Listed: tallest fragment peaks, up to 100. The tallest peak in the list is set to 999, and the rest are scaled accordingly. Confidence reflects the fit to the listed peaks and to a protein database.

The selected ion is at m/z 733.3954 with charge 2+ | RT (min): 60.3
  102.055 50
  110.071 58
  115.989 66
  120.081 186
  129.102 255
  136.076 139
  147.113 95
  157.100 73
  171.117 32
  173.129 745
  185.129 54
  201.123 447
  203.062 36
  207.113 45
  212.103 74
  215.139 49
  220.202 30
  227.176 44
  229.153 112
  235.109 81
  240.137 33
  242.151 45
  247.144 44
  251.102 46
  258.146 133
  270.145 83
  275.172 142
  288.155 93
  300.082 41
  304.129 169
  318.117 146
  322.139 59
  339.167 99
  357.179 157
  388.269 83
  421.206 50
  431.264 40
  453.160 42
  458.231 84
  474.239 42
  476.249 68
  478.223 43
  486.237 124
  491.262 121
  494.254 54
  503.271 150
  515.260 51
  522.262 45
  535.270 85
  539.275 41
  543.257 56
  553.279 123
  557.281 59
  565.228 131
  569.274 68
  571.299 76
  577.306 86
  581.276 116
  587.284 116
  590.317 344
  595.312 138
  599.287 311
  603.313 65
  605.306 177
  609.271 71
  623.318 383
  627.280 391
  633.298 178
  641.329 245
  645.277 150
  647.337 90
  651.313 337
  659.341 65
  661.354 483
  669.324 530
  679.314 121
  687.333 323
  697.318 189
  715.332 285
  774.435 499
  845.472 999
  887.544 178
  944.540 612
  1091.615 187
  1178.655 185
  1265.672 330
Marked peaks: {"y1 +K": 147.113, "y2 +Q": 275.172, "y5 +SDL": 590.317, "y6 +A": 661.354, "y7 +L": 774.435, "y8 +A": 845.472, "y9 +V": 944.540, "y10 +F": 1091.615, "y11 +S": 1178.655, "y12 +S": 1265.672, "b2 +SL": 201.123, "b3 +S": 288.155, "b5 +SF": 522.262, "y1-18": 129.102, "y2-17": 258.146, "b3-18": 270.145, "b4-18": 357.179, "b6-18": 603.313, "a2": 173.129, "AL internal": 185.129, "SF-28 internal": 207.113, "SF internal": 235.109, "LQ internal": 242.151, "FV internal": 247.144, "SSF-18 internal": 304.129, "SSF internal": 322.139, "FVAL internal": 431.264, "imm(F)": 120.081}
Best match: SLSSFVALASDLQK
Certainty: confident, 99%
Alternative assignments: n/a
Modifications: none; Theoretical neutral mass: 1464.7824 Da; Precursor error: -4.2 ppm; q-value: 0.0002

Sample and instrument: The protein sample was treated with trypsin for digestion.